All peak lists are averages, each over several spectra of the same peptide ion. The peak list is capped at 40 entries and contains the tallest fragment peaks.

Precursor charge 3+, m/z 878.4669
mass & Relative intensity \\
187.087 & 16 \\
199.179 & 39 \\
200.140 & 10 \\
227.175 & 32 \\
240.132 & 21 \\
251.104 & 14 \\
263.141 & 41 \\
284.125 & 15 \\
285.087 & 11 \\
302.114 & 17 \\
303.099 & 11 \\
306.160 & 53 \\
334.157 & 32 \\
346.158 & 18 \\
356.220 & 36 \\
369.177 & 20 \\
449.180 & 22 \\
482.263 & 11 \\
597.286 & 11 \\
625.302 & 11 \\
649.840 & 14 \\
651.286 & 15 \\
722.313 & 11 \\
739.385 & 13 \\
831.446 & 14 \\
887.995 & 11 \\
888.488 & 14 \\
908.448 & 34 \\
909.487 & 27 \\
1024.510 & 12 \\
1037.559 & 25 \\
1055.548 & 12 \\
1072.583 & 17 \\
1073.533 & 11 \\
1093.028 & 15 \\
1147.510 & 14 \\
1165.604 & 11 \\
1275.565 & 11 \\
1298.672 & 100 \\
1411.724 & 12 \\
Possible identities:
1. ILELAGFLDSYIPEPERAIDKPF - strong
Mods: none; Chemical formula: C124H189N27O36; Calculated monoisotopic mass: 2632.3789 Da; Explained intensity: 38%
Fragment matches: y2 (263.141) | y9 (1072.583) | y11 (1298.672) | y11(2+) (649.840) | y12 (1411.724) | y14(2+) (831.446) | b2 (227.175) | b3 (356.220) | y9-NH3 (1055.548) | a2 (199.179)

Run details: The sample is from Escherichia coli. These are HCD spectra.